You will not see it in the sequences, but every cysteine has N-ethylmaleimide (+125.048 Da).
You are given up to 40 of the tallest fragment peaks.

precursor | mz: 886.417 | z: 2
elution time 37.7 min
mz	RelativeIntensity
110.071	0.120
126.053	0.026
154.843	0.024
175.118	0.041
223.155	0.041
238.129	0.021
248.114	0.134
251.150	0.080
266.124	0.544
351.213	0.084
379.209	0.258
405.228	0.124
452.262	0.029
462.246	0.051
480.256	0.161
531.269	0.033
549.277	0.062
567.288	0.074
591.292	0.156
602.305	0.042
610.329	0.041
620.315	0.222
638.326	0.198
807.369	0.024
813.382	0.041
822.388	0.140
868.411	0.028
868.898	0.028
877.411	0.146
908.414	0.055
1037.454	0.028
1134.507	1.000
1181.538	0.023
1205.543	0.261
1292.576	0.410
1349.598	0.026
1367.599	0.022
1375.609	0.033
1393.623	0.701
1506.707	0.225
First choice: GAHLTSAPETTDADVMR
Confidence in the match: almost certain, 99%
Chemical formula: C72H118N22O28S; Share of listed intensity explained: 97%; Bond coverage: 12 of 16; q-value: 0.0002; Observed mass: 1770.819 Da; Order taken from the database: G1-A2, T11-D12, A13-D14, V15-M16
Labelled peaks: 175.118 (y1), 405.228 (y3), 591.292 (y5), 807.369 (y7), 908.414 (y8), 1037.454 (y9), 1134.507 (y10), 1205.543 (y11), 1292.576 (y12), 1393.623 (y13), 1506.707 (y14), 822.388 (y15^2), 266.124 (b3), 379.209 (b4), 480.256 (b5), 567.288 (b6), 638.326 (b7), 1181.538 (b12), 1367.599 (b14), 1375.609 (y13-18), 813.382 (y15-18^2), 248.114 (b3-18), 462.246 (b5-18), 549.277 (b6-18), 620.315 (b7-18), 1349.598 (b14-18), 238.129 (a3), 351.213 (a4), 452.262 (a5), 610.329 (a7), 877.411 (p-18^2), 223.155 (HL-28 internal), 251.150 (HL internal), 110.071 (H immonium)

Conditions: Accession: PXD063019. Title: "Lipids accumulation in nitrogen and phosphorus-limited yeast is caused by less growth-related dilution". Species in the dataset: Yarrowia lipolytica and Rhodotorula toruloides. Conditions of this sample: strain: IFO0880; material: cells; method: label-free data-dependent acquisition, Orbitrap Fusion Lumos. The proteins had been digested by trypsin. The fragmentation method was HCD.